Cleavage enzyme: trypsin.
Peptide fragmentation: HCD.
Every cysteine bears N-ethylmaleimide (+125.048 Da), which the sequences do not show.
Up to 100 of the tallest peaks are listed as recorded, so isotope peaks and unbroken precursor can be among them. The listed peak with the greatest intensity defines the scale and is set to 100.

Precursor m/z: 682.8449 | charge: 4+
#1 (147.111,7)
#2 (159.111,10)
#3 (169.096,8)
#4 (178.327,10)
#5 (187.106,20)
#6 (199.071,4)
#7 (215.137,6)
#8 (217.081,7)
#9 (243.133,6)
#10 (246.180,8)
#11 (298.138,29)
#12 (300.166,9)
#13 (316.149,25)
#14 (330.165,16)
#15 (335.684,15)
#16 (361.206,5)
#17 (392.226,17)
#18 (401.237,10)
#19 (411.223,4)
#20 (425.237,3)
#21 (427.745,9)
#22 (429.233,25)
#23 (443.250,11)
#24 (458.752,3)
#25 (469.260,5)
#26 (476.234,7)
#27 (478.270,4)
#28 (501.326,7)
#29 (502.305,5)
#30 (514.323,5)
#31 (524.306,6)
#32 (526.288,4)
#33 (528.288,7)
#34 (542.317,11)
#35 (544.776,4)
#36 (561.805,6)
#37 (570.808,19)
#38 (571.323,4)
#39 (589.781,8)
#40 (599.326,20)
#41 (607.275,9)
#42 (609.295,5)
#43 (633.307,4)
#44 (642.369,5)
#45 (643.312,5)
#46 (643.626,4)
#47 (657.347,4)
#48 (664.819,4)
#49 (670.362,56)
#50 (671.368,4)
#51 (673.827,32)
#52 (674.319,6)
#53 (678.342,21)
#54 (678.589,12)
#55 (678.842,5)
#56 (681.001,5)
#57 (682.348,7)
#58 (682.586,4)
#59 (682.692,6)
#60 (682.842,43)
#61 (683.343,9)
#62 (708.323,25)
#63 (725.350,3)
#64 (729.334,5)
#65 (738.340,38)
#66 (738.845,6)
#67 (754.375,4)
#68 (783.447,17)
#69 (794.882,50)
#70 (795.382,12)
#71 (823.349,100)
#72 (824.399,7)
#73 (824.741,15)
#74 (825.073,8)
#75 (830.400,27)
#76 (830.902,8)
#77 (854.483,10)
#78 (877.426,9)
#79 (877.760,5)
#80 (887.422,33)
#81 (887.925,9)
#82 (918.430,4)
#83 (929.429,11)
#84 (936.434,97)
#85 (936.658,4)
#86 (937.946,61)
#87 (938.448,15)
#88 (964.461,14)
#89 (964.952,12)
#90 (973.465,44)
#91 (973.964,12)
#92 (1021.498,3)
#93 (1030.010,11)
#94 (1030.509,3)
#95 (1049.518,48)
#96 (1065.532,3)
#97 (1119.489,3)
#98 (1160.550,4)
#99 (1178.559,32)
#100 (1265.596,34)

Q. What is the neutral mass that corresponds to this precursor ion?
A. With 1.00728 as the proton mass, (m/z − 1.00728) × 4 = 2727.350 Da.

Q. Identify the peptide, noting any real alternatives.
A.
1. RAAASAAALATNALEEEGDSAAADGLRR 99%

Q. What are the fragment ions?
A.
mz,ion
215.137,int LE-CO
243.133,int LE
300.166,b7^2+
335.684,b8^2+
392.226,b9^2+
427.745,b10^2+
458.752,y9^2+
469.260,b11-H2O^2+
478.270,b11^2+
501.326,y4
526.288,b12-H2O^2+
528.288,b6
544.776,y11^2+
561.805,b13-H2O^2+
570.808,b13^2+
599.326,b7
609.295,y12^2+
642.369,a8
664.819,y13-H2O^2+
670.362,b8
671.368,b8 M+1
678.342,precursor-H2O^4+
678.589,precursor-NH3^4+
678.842,precursor-NH3^4+ M+1
682.842,precursor^4+
729.334,y14-H2O^2+
738.340,y14^2+
738.845,y14^2+ M+1
783.447,b9
794.882,y15^2+
795.382,y15^2+ M+1
830.400,y16^2+
830.902,y16^2+ M+1
854.483,b10
887.422,y17^2+
887.925,y17^2+ M+1
929.429,y18-NH3^2+
937.946,y18^2+
938.448,y18^2+ M+1
964.461,y19-H2O^2+
973.465,y19^2+
973.964,y19^2+ M+1
1021.498,b22^2+
1030.010,y20^2+
1030.509,y20^2+ M+1
1065.532,y21^2+
Probably co-isolated: VSELLDTMDDVK, 2+, precursor 682.83. Ions: y1 147.111, b2 187.106, y2 246.180, b3 316.149, y3 361.206, b4 429.233, y4 476.234, b5 542.317, y5 607.275, b6 657.347, y6 708.323, y7 823.349, y8 936.434, y9 1049.518, b10 1119.489, y10 1178.559, y11 1265.596